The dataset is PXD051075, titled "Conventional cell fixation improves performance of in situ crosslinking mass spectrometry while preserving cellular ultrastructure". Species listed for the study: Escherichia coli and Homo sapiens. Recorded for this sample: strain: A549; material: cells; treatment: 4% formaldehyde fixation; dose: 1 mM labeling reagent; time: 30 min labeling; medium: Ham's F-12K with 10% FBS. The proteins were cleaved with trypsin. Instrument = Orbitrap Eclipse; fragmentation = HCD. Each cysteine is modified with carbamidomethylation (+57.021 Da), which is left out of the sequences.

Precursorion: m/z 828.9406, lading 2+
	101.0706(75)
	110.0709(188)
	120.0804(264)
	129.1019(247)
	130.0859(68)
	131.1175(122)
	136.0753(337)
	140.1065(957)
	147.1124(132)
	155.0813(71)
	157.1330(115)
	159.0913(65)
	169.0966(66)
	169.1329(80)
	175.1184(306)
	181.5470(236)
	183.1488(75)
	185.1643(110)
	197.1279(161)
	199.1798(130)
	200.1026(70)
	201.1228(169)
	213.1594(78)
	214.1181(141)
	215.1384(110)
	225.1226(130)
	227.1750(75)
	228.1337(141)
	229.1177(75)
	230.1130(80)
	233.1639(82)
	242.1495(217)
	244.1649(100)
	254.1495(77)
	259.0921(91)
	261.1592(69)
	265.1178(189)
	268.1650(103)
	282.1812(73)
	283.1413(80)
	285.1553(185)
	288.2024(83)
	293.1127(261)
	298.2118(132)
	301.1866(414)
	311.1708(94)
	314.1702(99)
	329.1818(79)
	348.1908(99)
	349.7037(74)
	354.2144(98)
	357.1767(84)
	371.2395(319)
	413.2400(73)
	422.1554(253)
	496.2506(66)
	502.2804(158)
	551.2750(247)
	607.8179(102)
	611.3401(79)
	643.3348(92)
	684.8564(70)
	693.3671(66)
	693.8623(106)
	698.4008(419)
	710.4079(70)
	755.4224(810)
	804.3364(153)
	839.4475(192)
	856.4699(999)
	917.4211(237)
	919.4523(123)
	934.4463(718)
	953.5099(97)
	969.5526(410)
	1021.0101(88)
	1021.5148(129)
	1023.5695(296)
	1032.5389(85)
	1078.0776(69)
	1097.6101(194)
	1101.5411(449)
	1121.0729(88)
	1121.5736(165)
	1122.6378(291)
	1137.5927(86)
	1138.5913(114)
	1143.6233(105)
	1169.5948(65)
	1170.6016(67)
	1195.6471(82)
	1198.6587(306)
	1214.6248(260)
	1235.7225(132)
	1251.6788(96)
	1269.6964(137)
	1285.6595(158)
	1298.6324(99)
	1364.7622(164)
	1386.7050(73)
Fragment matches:
129.10  y1-18
130.09  y1-17
136.08  imm Y
147.11  y1
265.12  a2
293.11  b2
422.16  b3
611.34  y5
710.41  y6
839.45  y7
1023.57  y8
1122.64  y9
1235.72  y10
1364.76  y11
Match: YEEIVK(prop)EVSTYIK
Estimated probability: 0.40